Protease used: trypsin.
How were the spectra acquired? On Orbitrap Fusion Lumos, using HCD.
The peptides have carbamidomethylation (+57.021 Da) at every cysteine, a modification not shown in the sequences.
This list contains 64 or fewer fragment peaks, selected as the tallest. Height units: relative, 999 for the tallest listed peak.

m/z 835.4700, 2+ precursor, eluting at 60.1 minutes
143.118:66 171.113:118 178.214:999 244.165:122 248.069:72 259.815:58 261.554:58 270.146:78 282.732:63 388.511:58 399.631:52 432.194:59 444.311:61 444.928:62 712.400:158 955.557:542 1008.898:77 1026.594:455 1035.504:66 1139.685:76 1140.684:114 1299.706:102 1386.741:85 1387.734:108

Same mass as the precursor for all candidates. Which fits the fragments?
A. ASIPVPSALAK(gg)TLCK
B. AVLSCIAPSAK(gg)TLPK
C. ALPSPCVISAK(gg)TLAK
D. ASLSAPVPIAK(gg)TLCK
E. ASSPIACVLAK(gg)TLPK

B, sequence AVLSCIAPSAK(gg)TLPK. Matching b and y ions: 0 for A, 7 for B, 0 for C, 0 for D and 1 for E.

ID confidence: 0.99
Fragment annotation:
143.118: a2
171.113: b2
244.165: y2
248.069: internal SC
432.194: internal SCIA
712.400: internal PSAK(gg)TL
955.557: y8
1026.594: y9
1139.685: y10
1299.706: y11
1386.741: y12
1387.734: y12 isotope